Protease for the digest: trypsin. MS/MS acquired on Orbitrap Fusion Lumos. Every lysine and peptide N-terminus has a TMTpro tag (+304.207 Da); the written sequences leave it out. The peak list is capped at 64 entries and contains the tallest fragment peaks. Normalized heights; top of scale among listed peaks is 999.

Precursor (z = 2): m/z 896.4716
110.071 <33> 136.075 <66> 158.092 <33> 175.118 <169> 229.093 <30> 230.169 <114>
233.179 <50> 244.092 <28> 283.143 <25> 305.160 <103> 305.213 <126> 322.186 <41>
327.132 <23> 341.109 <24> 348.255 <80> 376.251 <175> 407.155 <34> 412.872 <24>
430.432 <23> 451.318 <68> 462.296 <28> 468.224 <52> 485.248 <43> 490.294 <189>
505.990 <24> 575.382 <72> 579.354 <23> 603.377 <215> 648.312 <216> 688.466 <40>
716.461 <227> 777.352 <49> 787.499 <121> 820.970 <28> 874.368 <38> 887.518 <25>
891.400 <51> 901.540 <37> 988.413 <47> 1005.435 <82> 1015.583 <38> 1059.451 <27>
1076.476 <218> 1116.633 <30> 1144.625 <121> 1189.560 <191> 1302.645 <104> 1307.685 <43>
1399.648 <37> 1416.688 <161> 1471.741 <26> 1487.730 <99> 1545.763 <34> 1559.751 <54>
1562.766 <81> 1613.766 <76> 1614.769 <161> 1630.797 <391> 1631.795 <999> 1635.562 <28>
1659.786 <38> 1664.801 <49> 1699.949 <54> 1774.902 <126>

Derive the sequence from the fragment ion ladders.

With a charge of 2+, the precursor at m/z 896.4716 amounts to 1790.929 Da as a neutral molecule.

Reading the y ions from the C-terminus, with water plus a proton (19.018) as the start:
y1 175.118: +156.100 = R
y2 322.186: +147.068 = F
y3 485.248: +163.062 = Y
y4 648.312: +163.064 = Y
y5 777.352: +129.040 = E
y6 891.400: +114.048 = N
y7 1005.435: +114.035 = N
y8 1076.476: +71.041 = A
y9 1189.560: +113.084 = L/I
y10 1302.645: +113.085 = L/I
y11 1416.688: +114.043 = N
Gap from the last y ion to MH+: 375.25 = A with the terminal +304.21

b ions read from the N-terminal end; the starting point is a proton (1.007):
b1 376.251: +375.244 = A with the terminal +304.21
b2 490.294: +114.043 = N
b3 603.377: +113.083 = L/I
b4 716.461: +113.084 = L/I
b5 787.499: +71.038 = A
b6 901.540: +114.041 = N
b7 1015.583: +114.043 = N
b8 1144.625: +129.042 = E
b9 1307.685: +163.060 = Y
What remains between the final b ion and the whole peptide (MH+, less water)? 466.24 = a gap, left open

Result: ANLLANNEYYFR, 1790.928 Da (calculated). The ladders do not distinguish L from I.

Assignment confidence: almost certain
Fragment matches:
ion	m/z
y1	175.118
y2	322.186
y3	485.248
y4	648.312
y5	777.352
y6	891.400
y7	1005.435
y8	1076.476
y9	1189.560
y10	1302.645
y11	1416.688
b1	376.251
b2	490.294
b3	603.377
b4	716.461
b5	787.499
b6	901.540
b7	1015.583
b8	1144.625
b9	1307.685
y1-17	158.092
y2-17	305.160
y3-17	468.224
y6-17	874.368
y7-17	988.413
y8-17	1059.451
y11-17	1399.648
a1	348.255
a2	462.296
a3	575.382
a4	688.466
a8	1116.633
internal NN	229.093
internal NE	244.092
internal YY	327.132
internal NEY	407.155
imm. Y	136.075
intact tag	305.213